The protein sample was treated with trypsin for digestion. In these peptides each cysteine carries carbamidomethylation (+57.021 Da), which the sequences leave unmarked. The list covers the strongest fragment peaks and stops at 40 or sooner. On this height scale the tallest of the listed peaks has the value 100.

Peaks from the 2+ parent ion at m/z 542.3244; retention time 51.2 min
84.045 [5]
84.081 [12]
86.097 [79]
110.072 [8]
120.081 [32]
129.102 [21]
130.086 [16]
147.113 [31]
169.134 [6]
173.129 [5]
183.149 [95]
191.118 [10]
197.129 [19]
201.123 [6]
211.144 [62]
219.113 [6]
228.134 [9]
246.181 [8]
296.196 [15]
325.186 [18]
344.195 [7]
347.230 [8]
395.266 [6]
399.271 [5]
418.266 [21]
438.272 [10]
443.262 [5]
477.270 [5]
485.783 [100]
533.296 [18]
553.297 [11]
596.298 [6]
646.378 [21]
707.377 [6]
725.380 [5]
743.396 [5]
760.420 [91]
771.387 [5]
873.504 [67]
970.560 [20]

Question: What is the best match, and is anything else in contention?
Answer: LPLNLDATVK, confident, 99%

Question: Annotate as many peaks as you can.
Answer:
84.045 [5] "?"
84.081 [12] "immonium K-17"
86.097 [79] "immonium L/I"
110.072 [8] "?"
120.081 [32] "?"
129.102 [21] "y1-18"
130.086 [16] "y1-17"
147.113 [31] "y1"
169.134 [6] "?"
173.129 [5] "int(TV-28)"
183.149 [95] "a2"
191.118 [10] "?"
197.129 [19] "?"
201.123 [6] "int(TV)"
211.144 [62] "b2"
219.113 [6] "?"
228.134 [9] "int(LN)"
246.181 [8] "y2"
296.196 [15] "?"
325.186 [18] "int(PLN)"
344.195 [7] "?"
347.230 [8] "y3"
395.266 [6] "?"
399.271 [5] "?"
418.266 [21] "y4"
438.272 [10] "b4"
443.262 [5] "?"
477.270 [5] "y9-17(2+)"
485.783 [100] "y9(2+)"
533.296 [18] "y5"
553.297 [11] "int(PLNLD)"
596.298 [6] "?"
646.378 [21] "y6"
707.377 [6] "?"
725.380 [5] "?"
743.396 [5] "y7-17"
760.420 [91] "y7"
771.387 [5] "?"
873.504 [67] "y8"
970.560 [20] "y9"

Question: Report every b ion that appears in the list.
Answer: b2 and b4.